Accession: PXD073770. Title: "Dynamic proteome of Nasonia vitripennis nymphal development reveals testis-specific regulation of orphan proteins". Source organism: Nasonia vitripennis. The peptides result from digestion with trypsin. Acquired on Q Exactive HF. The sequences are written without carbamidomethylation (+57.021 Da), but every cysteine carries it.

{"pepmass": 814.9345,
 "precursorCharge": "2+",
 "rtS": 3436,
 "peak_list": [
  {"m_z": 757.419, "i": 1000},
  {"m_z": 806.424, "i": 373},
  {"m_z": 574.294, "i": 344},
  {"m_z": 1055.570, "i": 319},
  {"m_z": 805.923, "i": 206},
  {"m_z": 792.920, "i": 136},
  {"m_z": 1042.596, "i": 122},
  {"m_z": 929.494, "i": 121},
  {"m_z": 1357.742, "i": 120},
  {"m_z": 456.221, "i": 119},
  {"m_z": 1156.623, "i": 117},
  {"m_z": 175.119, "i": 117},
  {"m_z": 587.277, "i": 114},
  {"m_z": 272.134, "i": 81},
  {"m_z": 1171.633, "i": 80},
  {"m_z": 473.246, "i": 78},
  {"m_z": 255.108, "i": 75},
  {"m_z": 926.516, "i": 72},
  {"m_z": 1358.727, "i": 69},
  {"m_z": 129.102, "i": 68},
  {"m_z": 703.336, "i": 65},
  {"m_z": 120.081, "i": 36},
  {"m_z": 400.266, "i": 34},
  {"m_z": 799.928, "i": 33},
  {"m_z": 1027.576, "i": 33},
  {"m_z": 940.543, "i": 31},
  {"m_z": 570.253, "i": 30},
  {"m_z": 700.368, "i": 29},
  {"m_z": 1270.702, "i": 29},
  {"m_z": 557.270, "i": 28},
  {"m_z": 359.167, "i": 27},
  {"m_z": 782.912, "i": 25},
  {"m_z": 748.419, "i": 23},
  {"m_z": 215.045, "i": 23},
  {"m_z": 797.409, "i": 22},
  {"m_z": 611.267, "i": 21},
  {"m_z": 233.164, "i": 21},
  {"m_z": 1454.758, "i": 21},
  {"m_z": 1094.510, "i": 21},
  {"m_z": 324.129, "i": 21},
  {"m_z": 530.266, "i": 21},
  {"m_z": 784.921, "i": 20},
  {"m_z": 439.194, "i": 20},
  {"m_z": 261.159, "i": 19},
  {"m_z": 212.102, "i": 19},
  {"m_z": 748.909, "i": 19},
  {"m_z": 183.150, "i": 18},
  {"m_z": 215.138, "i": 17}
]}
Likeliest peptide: DRSVEILLETPNSR
Certainty: firm
Mods: none
Calculated monoisotopic mass: 1627.8529 Da
Explained intensity: 85%
Cleavages seen: 10 of 13
From protein: Apolipophorins (100120378, A0A7M7G5E8)
Residues: 1009-1022
Taxon: Nasonia vitripennis
Residues the ladder does not order: P11-S13
Ions assigned: 175.12 y1, 473.25 y4, 574.29 y5, 703.34 y6, 929.49 y8, 1042.60 y9, 1171.63 y10, 1270.70 y11, 1357.74 y12, 757.42 y13++, 272.13 b2, 359.17 b3, 587.28 b5, 700.37 b6, 926.52 b8, 1055.57 b9, 1156.62 b10, 1454.76 b13, 456.22 y4-NH3, 557.27 y5-NH3, 748.42 y13-H2O++, 748.91 y13-NH3++, 255.11 b2-NH3, 570.25 b5-NH3, 1027.58 a9, 805.92 prec-H2O++, 806.42 prec-NH3++, 212.10 internal PN